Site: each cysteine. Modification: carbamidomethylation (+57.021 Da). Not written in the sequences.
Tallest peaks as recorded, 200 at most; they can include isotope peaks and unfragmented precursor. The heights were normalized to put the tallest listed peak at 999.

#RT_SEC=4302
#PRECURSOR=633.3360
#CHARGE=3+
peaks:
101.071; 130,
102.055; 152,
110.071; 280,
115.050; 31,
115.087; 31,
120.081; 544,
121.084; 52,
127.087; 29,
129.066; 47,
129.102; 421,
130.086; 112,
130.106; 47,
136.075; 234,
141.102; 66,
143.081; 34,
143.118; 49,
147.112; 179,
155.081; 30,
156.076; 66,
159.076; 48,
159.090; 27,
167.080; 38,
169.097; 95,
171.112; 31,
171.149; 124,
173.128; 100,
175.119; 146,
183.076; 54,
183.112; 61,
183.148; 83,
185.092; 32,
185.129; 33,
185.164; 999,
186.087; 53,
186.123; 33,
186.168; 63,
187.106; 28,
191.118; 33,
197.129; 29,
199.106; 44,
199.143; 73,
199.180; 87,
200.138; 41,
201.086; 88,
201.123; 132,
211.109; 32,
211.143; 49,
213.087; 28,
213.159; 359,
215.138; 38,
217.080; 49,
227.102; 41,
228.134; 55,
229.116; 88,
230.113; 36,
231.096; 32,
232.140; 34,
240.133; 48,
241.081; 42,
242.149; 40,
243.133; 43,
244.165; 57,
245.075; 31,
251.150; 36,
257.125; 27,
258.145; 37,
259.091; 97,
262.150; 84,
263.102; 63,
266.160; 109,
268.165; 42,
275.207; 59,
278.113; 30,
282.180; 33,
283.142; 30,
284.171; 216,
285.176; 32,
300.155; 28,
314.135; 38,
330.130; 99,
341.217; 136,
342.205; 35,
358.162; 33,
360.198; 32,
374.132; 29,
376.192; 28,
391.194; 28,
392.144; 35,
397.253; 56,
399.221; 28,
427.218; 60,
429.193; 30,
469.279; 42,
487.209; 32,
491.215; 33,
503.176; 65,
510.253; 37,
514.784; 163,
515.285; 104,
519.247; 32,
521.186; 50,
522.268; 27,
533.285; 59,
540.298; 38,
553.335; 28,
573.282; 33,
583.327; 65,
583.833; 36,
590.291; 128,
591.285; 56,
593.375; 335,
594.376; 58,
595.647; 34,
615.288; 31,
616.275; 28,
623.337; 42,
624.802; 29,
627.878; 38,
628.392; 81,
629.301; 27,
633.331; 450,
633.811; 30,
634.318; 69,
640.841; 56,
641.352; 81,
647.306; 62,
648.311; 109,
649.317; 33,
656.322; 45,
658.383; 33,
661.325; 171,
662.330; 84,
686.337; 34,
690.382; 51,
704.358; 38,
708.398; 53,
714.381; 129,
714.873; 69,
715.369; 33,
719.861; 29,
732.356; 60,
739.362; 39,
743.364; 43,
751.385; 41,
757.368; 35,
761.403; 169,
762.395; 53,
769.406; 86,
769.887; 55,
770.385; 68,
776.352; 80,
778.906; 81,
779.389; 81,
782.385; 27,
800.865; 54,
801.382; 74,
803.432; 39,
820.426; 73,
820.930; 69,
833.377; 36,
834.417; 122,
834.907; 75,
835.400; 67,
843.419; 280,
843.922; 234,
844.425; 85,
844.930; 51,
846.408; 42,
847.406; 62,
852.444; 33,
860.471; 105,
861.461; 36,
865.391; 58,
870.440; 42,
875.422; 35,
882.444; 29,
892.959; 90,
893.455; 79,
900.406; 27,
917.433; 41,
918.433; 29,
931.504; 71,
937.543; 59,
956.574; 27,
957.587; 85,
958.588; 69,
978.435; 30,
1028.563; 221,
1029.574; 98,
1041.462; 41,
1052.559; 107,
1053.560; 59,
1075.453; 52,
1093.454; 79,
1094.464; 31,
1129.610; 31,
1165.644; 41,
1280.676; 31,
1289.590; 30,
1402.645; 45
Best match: LVEEFDIDTKDPVIHK (confidence 0.99)
Modified residues: none
Molecular formula: C86H136N20O28
Theoretical neutral mass: 1896.9833 Da
Error: +1.5 ppm
Cleavages seen: 14 of 15
Measured neutral mass: 1896.986 Da
Order not shown by the fragments: T9-K10
Fragment matches:
imm(E)	102.055
imm(H)	110.071
imm(F)	120.081
imm(F) iso1	121.084
y1-H2O	129.102
y1-NH3	130.086
y1-H2O iso1	130.106
y1	147.112
int(DP-CO)	185.092
a2	185.164
a2 iso1	186.168
int(PV)	197.129
int(VE-CO)	201.123
int(VE-H2O)	211.109
int(DP)	213.087
b2	213.159
int(DT)	217.080
int(VE)	229.116
int(EE-CO)	231.096
int(EE-H2O)	241.081
int(IH)	251.150
int(EE)	259.091
int(FD)	263.102
y2-H2O	266.160
y2	284.171
y2 iso1	285.176
b3	342.205
int(VEE)	358.162
int(EFD-H2O)	374.132
int(EFD)	392.144
y3	397.253
y8++	469.279
int(FDID)	491.215
int(EEFD)	521.186
y10++	583.327
y10++ iso1	583.833
y5	593.375
y5 iso1	594.376
precursor+++	633.331
y11++	640.841
y6-H2O	690.382
y6	708.398
y12++	714.381
b13++	751.385
y13-H2O++	769.887
y13-NH3++	770.385
y13++	778.906
y14-H2O++	834.417
y14-NH3++	834.907
y14++	843.419
y14++ iso1	843.922
y14++ iso2	844.425
y14++ iso3	844.930
b7	846.408
y15++	892.959
y15++ iso1	893.455
y8	937.543
y9	1052.559
y9 iso1	1053.560
y10	1165.644
y11	1280.676
b12	1402.645

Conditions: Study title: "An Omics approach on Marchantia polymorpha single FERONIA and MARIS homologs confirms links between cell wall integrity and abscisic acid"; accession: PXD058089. The biological source of the sample is Marchantia polymorpha. The digesting enzyme was trypsin. Acquisition details: instrument Q Exactive Plus, fragmentation HCD.